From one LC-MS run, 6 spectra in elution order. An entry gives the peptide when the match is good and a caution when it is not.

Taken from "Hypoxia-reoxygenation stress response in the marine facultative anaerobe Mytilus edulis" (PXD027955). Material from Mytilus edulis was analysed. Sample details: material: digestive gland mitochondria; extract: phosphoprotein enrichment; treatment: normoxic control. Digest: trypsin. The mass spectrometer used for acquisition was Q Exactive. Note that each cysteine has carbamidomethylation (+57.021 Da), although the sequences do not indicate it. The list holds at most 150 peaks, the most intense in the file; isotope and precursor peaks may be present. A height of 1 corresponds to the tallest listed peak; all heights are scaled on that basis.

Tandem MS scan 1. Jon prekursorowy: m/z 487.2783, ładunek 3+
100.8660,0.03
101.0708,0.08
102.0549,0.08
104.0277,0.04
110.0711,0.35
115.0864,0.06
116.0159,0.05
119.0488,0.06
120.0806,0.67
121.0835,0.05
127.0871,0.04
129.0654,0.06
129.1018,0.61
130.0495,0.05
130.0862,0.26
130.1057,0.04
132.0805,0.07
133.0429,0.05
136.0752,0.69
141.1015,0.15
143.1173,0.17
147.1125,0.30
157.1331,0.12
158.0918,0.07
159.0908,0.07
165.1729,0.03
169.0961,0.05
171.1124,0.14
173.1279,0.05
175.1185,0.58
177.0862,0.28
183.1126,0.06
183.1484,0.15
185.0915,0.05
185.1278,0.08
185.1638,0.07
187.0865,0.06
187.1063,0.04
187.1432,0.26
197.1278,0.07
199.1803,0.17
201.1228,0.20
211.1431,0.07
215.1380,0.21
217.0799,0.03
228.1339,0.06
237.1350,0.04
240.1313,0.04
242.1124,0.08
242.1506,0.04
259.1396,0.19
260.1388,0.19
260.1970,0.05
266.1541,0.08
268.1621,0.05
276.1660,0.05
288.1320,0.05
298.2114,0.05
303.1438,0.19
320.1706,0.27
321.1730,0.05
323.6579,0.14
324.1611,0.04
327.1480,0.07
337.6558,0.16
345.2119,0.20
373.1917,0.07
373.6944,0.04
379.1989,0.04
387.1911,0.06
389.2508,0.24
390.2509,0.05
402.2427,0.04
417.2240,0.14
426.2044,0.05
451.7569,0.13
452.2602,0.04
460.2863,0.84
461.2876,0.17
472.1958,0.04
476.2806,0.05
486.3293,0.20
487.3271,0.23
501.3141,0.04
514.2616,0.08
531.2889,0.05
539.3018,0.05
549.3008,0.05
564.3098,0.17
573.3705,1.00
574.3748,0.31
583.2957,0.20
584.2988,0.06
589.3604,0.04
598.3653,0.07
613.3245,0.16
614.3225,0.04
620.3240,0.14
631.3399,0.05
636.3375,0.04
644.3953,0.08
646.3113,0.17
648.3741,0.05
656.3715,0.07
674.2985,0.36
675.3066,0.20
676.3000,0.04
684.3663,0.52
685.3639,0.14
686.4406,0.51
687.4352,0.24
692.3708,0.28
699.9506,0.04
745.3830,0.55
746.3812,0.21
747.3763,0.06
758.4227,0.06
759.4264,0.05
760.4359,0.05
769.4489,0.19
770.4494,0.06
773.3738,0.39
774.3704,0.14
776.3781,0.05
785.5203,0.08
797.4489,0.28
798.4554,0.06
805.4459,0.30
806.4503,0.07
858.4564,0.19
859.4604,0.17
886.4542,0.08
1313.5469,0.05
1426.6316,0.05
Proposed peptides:
#1 YRPPCVIIAITR selected as M+1 - near certain
Modified residues: only the fixed ones | Theoretical neutral mass: 1457.8177 Da | Matched intensity: 37% | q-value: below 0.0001 | Protein match: Pyruvate kinase (MEDL_68275, A0A8S3VRA1) | Species: Mytilus edulis | Order not shown by the fragments: Y1-R2, P4-C5
Peak assignments: 175.1185: y(1), 276.1660: y(2), 389.2508: y(3), 460.2863: y(4), 573.3705: y(5), 785.5203: y(7), 320.1706: b(2), 417.2240: b(3), 674.2985: b(5), 337.6558: b(5)++, 773.3738: b(6), 387.1911: b(6)++, 886.4542: b(7), 158.0918: y(1)-NH3, 259.1396: y(2)-NH3, 303.1438: b(2)-NH3, 646.3113: a(5), 745.3830: a(6), 298.2114: IIA internal, 373.1917: CVI internal, 133.0429: immonium C(cam), 136.0752: immonium Y, 321.1730: b(2) iso1, 390.2509: y(3) iso1, 461.2876: y(4) iso1, 574.3748: y(5) iso1, 675.3066: b(5) iso1, 746.3812: a(6) iso1, 774.3704: b(6) iso1

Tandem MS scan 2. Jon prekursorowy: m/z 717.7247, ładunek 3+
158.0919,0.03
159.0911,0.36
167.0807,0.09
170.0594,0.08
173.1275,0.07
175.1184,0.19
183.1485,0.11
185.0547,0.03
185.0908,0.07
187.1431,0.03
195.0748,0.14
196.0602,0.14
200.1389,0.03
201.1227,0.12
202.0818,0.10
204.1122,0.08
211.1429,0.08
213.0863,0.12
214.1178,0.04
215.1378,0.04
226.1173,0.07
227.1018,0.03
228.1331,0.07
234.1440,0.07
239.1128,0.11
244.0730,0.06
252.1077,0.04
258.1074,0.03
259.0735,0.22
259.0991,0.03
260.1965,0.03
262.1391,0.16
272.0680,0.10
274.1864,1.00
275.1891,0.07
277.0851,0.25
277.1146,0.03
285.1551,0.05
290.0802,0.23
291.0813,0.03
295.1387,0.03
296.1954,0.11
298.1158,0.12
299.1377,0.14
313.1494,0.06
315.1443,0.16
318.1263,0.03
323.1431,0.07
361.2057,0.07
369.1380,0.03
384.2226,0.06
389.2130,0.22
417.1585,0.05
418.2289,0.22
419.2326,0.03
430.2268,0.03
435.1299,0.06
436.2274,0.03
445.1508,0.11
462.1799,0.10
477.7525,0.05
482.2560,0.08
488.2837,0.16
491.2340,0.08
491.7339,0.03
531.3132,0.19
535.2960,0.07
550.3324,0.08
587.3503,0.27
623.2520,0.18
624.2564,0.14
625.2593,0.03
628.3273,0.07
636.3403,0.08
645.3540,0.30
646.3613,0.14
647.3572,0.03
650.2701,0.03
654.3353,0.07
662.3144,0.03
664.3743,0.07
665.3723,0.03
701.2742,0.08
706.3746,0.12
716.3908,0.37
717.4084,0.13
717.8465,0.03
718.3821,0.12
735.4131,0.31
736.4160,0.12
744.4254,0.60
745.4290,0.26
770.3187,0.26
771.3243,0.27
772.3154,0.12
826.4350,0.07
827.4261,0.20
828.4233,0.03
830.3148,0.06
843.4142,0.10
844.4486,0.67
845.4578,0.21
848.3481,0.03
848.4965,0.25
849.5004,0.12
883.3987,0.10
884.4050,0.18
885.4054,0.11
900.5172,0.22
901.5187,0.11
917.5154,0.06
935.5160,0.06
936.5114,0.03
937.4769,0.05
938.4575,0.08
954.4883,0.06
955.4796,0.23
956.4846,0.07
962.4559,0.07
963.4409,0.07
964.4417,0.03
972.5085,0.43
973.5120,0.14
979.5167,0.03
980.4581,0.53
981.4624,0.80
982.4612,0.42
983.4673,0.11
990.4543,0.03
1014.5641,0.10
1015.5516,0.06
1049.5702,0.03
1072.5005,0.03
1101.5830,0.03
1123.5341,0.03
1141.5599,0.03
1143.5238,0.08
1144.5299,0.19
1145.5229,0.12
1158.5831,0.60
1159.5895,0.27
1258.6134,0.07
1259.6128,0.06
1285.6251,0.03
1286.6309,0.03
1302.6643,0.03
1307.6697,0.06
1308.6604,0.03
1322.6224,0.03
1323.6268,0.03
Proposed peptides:
#1 VTLVHNAISNSNGVVNLGVDK selected as M+1 - near certain
Modified residues: none | Theoretical neutral mass: 2149.1491 Da | Matched intensity: 23% | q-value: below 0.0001 | Protein match: Methyltransferase FkbM domain-containing protein (MEDL_57138, A0A8S3URS7) | Species: Mytilus edulis | Order not shown by the fragments: V1-T2, L3-H5, D20-K21
Peak assignments: 262.1391: y(2), 361.2057: y(3), 418.2289: y(4), 531.3132: y(5), 645.3540: y(6), 744.4254: y(7), 900.5172: y(9), 1014.5641: y(10), 1101.5830: y(11), 1302.6643: y(13), 201.1227: b(2), 550.3324: b(5), 664.3743: b(6), 735.4131: b(7), 848.4965: b(8), 935.5160: b(9), 1049.5702: b(10), 1307.6697: b(13), 654.3353: b(13)++, 628.3273: y(6)-NH3, 1285.6251: y(13)-NH3, 296.1954: b(3)-H2O, 917.5154: b(9)-H2O, 173.1275: a(2), 285.1551: NLG internal, 323.1431: HNA internal, 384.2226: VNLG internal, 436.2274: HNAI internal, 419.2326: y(4) iso1, 646.3613: y(6) iso1, 665.3723: b(6) iso1, 736.4160: b(7) iso1, 745.4290: y(7) iso1, 849.5004: b(8) iso1, 901.5187: y(9) iso1, 936.5114: b(9) iso1, 1286.6309: y(13)-NH3 iso1

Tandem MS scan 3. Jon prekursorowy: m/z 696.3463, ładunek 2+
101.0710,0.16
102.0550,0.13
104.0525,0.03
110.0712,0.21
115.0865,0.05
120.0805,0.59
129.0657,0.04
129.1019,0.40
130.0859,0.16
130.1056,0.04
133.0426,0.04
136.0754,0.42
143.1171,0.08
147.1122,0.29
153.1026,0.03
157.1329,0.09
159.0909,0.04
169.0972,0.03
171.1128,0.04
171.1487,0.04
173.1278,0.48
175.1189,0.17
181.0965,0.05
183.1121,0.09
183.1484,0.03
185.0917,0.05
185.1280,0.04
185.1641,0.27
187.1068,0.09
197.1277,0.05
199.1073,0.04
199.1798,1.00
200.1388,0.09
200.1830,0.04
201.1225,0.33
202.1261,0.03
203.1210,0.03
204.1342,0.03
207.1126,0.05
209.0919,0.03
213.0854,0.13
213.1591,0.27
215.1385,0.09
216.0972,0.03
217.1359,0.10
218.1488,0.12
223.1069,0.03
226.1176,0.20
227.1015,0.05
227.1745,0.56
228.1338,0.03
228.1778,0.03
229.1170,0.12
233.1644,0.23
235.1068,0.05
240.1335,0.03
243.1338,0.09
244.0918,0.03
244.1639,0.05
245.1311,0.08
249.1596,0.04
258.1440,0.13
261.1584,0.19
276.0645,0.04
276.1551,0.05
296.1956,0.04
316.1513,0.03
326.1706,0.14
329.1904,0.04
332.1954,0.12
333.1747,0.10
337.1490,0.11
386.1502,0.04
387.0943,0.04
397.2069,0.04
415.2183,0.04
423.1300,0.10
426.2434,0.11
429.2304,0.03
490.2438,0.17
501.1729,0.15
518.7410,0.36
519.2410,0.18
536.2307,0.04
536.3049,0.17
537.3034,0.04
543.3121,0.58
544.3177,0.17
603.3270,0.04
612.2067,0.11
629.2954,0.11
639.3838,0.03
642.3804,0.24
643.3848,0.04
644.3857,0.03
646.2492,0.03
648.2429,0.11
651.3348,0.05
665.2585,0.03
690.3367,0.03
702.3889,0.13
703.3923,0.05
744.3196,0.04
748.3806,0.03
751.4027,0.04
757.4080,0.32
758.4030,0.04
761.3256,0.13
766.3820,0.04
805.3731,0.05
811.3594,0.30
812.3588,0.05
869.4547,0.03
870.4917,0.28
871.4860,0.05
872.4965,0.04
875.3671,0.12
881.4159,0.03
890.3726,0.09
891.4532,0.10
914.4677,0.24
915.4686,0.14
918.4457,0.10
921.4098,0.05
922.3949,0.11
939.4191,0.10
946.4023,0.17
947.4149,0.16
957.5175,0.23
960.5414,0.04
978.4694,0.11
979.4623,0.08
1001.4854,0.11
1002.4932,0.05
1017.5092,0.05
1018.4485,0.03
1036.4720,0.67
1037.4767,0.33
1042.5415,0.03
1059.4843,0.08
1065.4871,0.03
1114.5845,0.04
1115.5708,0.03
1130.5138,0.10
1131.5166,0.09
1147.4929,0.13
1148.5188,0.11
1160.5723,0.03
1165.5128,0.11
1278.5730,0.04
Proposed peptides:
#1 FLALAMDNGEGPR selected as M+1 - likely
Peak assignments: 175.1189: y(1), 329.1904: y(3), 629.2954: y(6), 744.3196: y(7), 875.3671: y(8), 946.4023: y(9), 1059.4843: y(10), 1130.5138: y(11), 261.1584: b(2), 332.1954: b(3), 233.1644: a(2), 102.0550: immonium E, 104.0525: immonium M, 120.0805: immonium F, 1131.5166: y(11) iso1

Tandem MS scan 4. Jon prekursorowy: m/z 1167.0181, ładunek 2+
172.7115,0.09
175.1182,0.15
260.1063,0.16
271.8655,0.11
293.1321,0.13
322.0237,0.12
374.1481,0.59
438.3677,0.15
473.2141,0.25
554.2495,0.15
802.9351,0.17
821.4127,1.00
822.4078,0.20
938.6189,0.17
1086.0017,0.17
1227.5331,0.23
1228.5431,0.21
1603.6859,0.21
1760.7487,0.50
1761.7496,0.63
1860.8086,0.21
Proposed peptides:
#1 VCNVVSAEMDNYEPGLYTDR selected as M+1 - very likely
Modified residues: only the fixed ones | Theoretical neutral mass: 2331.0147 Da | Matched intensity: 61% | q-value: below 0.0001 | Protein match: CTNNA (MEDL_25726, A0A8S3RZT4) | Species: Mytilus edulis | Order not shown by the fragments: V1-C2, S6-E13, P14-L16, Y17-D19
Peak assignments: 175.1182: y(1), 554.2495: y(4), 821.4127: y(7), 1760.7487: y(15), 260.1063: b(2), 374.1481: b(3), 473.2141: b(4), 1761.7496: b(16)-NH3

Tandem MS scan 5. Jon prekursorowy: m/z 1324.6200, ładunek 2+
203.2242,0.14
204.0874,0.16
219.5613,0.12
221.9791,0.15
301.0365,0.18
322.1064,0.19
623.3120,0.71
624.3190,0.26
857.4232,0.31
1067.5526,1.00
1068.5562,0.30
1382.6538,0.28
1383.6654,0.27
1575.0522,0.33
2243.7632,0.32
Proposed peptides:
#1 VGWSASTTSM(ox)QLGEEPLSFGFGGTGK selected as M+1 - toss-up
#2 VGW(ox)SASTTSMQLGEEPLSFGFGGTGK selected as M+1 - long shot
The site of the modification is ambiguous.
Peak assignments, assuming the first: 623.3120: y(7), 857.4232: y(9), 1067.5526: y(11), 1382.6538: y(14), 624.3190: y(7) iso1, 1068.5562: y(11) iso1, 1383.6654: y(14) iso1

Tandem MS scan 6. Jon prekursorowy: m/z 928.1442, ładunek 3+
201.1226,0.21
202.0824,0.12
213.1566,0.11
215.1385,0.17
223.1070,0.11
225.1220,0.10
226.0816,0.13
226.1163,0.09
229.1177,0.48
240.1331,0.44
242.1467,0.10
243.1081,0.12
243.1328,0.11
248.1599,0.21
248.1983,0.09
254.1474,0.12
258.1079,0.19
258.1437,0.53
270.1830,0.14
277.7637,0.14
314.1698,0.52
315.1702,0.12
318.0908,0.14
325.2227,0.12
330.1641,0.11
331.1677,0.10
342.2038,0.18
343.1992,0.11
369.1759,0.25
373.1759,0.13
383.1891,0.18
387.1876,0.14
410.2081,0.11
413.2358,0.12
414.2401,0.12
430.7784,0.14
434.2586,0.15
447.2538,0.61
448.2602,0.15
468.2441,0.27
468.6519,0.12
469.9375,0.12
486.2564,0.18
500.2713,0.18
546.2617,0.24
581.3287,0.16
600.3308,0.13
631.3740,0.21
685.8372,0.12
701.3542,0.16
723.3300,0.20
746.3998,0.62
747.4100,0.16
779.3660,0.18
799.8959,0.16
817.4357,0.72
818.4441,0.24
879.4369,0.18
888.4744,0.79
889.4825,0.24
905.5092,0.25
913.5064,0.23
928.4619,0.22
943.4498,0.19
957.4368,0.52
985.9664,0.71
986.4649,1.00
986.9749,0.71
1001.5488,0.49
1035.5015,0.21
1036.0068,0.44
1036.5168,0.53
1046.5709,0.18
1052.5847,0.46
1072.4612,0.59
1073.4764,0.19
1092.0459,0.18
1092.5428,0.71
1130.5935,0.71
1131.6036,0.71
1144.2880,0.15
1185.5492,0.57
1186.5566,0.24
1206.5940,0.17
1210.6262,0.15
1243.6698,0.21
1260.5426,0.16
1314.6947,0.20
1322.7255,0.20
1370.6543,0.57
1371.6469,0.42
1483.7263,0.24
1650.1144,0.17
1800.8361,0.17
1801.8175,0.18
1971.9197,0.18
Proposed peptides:
#1 VGTLDILVGLSDDLGKLDAYCESVTK selected as M+1 - near certain
Modified residues: only the fixed ones | Theoretical neutral mass: 2780.4154 Da | Matched intensity: 42% | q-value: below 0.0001 | Protein match: V-type proton ATPase subunit C (MEDL_39104, A0A8S3T543) | Species: Mytilus edulis | Order not shown by the fragments: V1-T3, L4-D5, G9-L10, S11-D12, G15-K16, A19-Y20, C21-E22, S23-V24, T25-K26
Peak assignments: 248.1599: y(2), 434.2586: y(4), 723.3300: y(6), 957.4368: y(8), 1072.4612: y(9), 1185.5492: y(10), 1370.6543: y(12), 685.8372: y(12)++, 1483.7263: y(13), 799.8959: y(14)++, 1800.8361: y(16), 985.9664: y(18)++, 1035.5015: y(19)++, 1092.0459: y(20)++, 258.1437: b(3), 486.2564: b(5), 240.1331: b(3)-H2O, 468.2441: b(5)-H2O, 581.3287: b(6)-H2O, 270.1830: LVG internal, 318.0908: SDD internal, 330.1641: TLD internal, 342.2038: LDI internal, 387.1876: GTLD internal, 986.4649: y(18)++ iso1, 986.9749: y(18)++ iso2, 1036.0068: y(19)++ iso1, 1036.5168: y(19)++ iso2, 1092.5428: y(20)++ iso1, 1186.5566: y(10) iso1, 1371.6469: y(12) iso1